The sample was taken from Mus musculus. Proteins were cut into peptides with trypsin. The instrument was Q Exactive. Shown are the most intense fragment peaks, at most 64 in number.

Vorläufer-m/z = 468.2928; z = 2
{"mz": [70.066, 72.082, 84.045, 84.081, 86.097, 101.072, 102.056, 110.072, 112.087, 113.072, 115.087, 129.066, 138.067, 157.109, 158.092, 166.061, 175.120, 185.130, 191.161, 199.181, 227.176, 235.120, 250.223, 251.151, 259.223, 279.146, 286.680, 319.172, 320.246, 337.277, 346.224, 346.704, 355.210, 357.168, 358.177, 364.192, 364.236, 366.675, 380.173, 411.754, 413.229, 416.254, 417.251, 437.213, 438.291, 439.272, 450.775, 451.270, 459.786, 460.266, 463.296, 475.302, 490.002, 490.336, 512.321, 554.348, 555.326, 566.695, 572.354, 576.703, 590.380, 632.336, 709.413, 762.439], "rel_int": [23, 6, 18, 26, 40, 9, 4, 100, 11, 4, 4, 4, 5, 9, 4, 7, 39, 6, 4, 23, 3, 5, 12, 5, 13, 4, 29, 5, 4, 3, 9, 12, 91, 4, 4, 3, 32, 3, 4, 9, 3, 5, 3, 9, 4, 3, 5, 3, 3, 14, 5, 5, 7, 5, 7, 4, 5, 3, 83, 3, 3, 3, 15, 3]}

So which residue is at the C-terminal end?
It is arginine (R).

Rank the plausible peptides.
LIHPK[Dimethyl]SGR
Chance of being right: 0.90

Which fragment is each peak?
{"175.120": "y1", "319.172": "y3", "475.302": "y4", "572.354": "y5", "286.680": "y5(2+)", "709.413": "y6", "355.210": "y6(2+)", "411.754": "y7(2+)", "227.176": "b2", "364.236": "b3", "157.109": "y1-H2O", "158.092": "y1-NH3", "554.348": "y5-H2O", "555.326": "y5-NH3", "346.224": "b3-H2O", "199.181": "a2", "459.786": "prec-NH3(2+)", "235.120": "internal-HP", "251.151": "internal-IH", "70.066": "imm P", "86.097": "imm L/I", "110.072": "imm H", "112.087": "imm R-NH3"}

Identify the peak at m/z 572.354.
Peak at m/z 572.354, assigned y5: the last 5 residues (PKSGR), charge 1+.

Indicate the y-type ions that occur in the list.
y1, y3, y4, y5, y6 and y7.

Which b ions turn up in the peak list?
b2 and b3.